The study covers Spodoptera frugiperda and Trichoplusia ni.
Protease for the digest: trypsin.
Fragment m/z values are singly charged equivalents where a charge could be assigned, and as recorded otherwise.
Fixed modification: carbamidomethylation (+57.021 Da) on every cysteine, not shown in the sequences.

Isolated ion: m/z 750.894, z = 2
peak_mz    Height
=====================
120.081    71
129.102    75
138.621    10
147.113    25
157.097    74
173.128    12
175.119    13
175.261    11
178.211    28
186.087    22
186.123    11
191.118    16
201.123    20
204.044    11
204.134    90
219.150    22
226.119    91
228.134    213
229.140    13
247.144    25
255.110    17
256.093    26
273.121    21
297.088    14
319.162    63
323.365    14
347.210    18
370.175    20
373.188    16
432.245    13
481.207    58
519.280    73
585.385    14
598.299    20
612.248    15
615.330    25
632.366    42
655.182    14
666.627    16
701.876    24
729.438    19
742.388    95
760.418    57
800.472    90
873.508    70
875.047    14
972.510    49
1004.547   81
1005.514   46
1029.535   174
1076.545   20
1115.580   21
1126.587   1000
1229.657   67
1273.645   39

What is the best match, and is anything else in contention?
1) GVAFPGGDAGSILSPR | 99%

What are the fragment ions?
immonium F 120.081
a2 129.102
b2 157.097
int. SI-CO 173.128
y1 175.119
int. SI 201.123
b3 228.134
int. AFPG 373.188
prec-NH3++ 742.388
y8 800.472
y10 972.510
y11 1029.535
y12 1126.587
y13 1273.645

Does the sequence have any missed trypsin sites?
No.

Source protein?
Maternal protein pumilio isoform X1 (LOC118262738, A0A9R0EFC1, Spodoptera frugiperda), residues 297 to 312 (other genes whose proteins hold it: 2).

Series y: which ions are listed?
y1, y8, y10, y11, y12 and y13.

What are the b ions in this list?
b2 and b3.